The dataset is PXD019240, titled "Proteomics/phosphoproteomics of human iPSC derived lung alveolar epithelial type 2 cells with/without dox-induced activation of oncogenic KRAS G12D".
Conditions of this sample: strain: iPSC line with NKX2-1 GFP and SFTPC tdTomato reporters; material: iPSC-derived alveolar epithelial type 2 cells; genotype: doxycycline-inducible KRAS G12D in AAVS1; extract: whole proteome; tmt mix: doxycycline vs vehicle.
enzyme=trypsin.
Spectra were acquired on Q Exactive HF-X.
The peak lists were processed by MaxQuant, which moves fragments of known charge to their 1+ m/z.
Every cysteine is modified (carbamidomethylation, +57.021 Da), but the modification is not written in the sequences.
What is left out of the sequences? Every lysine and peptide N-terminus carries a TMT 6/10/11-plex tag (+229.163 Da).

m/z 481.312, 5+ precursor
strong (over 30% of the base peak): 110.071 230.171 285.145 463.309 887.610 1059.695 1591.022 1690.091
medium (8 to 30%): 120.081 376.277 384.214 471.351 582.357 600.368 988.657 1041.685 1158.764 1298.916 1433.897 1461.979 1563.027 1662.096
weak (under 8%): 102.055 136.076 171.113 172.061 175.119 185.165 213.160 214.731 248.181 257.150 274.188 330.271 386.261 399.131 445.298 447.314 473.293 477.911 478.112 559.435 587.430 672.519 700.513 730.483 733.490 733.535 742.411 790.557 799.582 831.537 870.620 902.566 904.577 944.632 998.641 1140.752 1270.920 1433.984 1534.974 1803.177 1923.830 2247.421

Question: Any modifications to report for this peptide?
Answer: No, none to report.

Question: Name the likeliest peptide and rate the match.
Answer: KIVAAKYEVIHSK
ID confidence: 99%

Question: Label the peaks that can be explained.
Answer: immonium E = 102.06, immonium H = 110.07, immonium Y = 136.08, internal VA = 171.11, internal IV-CO = 185.17, internal IV = 213.16, whole tag = 230.17, y1 = 376.28, y2-H2O = 445.30, y2 = 463.31, prec-NH3^5 = 477.91, prec-NH3^5 isotope = 478.11, a1 = 559.44, y3-H2O = 582.36, b1 = 587.43, y3 = 600.37, a2 = 672.52, b2 = 700.51, b3 = 799.58, b4 = 870.62, a6 = 1270.92, b6 = 1298.92, a7 = 1433.98, b7 = 1461.98, a8 = 1563.03, b8 = 1591.02, a9 = 1662.10, b9 = 1690.09, b10 = 1803.18

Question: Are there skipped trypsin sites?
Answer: Uncut after K1 and K6; total 2.